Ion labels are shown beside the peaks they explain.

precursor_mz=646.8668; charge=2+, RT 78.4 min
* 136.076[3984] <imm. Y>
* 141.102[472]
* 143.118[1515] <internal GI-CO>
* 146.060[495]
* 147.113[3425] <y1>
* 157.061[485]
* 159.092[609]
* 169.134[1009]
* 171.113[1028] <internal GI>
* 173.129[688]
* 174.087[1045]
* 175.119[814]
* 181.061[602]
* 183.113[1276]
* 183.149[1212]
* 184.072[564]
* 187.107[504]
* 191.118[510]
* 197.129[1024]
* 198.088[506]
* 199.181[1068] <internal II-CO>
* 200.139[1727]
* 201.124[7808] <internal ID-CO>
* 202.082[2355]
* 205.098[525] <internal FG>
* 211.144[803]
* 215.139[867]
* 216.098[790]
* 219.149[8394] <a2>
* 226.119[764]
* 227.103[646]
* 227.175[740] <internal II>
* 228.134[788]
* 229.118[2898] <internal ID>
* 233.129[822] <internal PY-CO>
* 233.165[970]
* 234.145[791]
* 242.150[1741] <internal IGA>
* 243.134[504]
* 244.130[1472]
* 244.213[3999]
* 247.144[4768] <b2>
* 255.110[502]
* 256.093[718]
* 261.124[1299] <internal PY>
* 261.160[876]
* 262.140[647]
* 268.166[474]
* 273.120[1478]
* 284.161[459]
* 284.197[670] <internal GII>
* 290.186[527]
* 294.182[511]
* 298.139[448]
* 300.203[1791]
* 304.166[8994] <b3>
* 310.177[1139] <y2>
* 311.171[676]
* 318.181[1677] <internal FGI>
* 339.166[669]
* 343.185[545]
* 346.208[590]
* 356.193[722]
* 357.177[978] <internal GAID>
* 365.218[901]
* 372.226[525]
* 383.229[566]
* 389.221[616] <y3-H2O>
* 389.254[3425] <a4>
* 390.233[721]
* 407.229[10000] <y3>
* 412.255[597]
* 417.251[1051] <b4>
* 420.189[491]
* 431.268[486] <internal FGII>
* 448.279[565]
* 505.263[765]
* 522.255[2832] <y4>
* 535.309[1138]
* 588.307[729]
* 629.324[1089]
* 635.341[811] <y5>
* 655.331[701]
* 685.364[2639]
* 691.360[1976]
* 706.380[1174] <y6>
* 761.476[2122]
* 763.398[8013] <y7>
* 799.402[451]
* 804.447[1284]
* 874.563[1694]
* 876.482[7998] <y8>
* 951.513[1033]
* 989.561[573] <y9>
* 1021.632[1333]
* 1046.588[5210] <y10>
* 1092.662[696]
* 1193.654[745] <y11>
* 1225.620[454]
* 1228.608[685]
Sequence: VFGIIGAIDPYK - 99%
Calculated monoisotopic mass: 1291.7176 Da
Precursor mass error: +1.1 ppm
Share of listed intensity explained: 60%
Backbone bonds with an ion: 11 of 11
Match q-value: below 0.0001
From protein: Serine/threonine-protein kinase TOR (EHI_169320, C4M249)
Protein positions: 794-805
Species: Entamoeba histolytica
Precursor neutral mass: 1291.719 Da
Probable co-eluting peptide: NSAFLLLSTISK (2+, m/z 647.38): 202.082 = b2, 234.145 = y2, 273.120 = b3, 420.189 = b4, 448.279 = y4, 535.309 = y5, 761.476 = y7, 874.563 = y8, 1021.632 = y9, 1092.662 = y10

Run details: Taxon: Entamoeba histolytica HM-1:IMSS. Recorded for this sample: strain: HM-1:IMSS; material: trophozoites; genotype: HA-EhRacM overexpression; treatment: DSP crosslinking; medium: BIS medium; extract: anti-HA co-immunoprecipitation eluate. Digestion was done with trypsin. The instrument used was Orbitrap Fusion Lumos.